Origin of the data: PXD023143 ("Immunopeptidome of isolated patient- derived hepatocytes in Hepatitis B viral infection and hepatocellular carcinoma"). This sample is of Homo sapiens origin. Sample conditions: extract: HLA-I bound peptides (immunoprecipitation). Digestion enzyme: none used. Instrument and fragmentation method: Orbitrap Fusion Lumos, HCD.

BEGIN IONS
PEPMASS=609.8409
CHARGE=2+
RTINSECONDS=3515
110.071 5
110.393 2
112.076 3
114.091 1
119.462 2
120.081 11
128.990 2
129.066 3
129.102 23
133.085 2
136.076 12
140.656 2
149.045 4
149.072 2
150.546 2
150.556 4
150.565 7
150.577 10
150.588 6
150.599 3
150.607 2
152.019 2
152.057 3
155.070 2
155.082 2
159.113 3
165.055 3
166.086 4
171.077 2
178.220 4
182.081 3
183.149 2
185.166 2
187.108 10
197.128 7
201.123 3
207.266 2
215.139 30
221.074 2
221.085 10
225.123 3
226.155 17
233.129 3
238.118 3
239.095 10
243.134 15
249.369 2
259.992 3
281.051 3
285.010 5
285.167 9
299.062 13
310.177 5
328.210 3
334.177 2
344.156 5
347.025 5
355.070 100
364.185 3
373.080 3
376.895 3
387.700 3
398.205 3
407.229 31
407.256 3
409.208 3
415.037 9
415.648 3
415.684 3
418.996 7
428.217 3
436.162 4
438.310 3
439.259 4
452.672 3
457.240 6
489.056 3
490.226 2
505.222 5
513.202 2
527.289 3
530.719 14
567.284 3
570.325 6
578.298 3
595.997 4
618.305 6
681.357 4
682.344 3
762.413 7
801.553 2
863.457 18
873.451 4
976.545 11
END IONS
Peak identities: {"y1": 182.081, "y2": 310.177, "y3": 407.229, "y6": 762.413, "y7": 863.457, "y8": 976.545, "b2": 243.134, "b2-18": 225.123, "b4-18": 439.259, "b6-18": 681.357, "b6-17": 682.344, "a2": 215.139, "int TNQ": 344.156, "int ITNQ": 457.240, "imm(Y)": 136.076}
Best match: EIITNQIPKY, 99%
PTMs: none
Elemental formula: C56H91N13O17
Error: +1.4 ppm
Intensity explained: 26%
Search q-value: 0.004
Source protein: Glucocorticoid receptor (NR3C1, P04150)
Location: 755-764
Organism: Homo sapiens